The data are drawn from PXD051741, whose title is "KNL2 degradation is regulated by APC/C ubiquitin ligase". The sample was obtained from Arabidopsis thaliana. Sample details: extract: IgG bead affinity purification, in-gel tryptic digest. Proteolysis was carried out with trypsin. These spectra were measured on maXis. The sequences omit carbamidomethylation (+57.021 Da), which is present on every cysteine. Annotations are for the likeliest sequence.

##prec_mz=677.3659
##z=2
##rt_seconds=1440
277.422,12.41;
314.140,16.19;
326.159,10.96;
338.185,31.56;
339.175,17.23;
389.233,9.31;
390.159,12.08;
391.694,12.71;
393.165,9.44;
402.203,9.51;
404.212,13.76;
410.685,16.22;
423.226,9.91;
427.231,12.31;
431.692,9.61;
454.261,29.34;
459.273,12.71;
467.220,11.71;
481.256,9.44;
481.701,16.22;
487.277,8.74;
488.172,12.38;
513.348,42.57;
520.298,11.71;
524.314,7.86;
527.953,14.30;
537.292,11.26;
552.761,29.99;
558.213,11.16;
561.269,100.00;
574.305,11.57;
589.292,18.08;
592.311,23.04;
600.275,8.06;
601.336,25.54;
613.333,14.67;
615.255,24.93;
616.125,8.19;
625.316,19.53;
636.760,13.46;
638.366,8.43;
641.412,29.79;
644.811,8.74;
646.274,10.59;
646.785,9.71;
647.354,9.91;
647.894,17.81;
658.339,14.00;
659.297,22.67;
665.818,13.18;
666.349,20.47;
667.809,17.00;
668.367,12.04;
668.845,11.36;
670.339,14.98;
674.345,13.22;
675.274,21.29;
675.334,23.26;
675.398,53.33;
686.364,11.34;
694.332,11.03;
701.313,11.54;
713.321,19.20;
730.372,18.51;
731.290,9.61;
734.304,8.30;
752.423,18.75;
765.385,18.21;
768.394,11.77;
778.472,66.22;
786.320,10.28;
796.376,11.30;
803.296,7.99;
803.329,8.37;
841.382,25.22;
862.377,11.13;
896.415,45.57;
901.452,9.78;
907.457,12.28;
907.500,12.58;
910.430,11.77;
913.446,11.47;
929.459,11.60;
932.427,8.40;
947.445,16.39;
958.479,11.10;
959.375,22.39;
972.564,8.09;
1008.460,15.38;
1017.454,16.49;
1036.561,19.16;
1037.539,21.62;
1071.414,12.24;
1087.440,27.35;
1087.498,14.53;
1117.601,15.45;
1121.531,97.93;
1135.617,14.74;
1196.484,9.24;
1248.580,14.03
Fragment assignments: [(454.261, "y7^2"), (513.348, "y4"), (592.311, "y9^2"), (641.412, "y5"), (668.367, "prec-H2O^2"), (668.845, "prec-NH3^2"), (713.321, "b6"), (778.472, "y6"), (841.382, "b7"), (907.500, "y7"), (1036.561, "y8")]
Leading candidate: GLFEEHQPLKR
How sure: 0.99
Next best: none found
Elemental formula: C61H96N18O17 | Precursor error: -2.1 ppm | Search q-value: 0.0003 | Order not shown by the fragments: G1-L2, P8-R11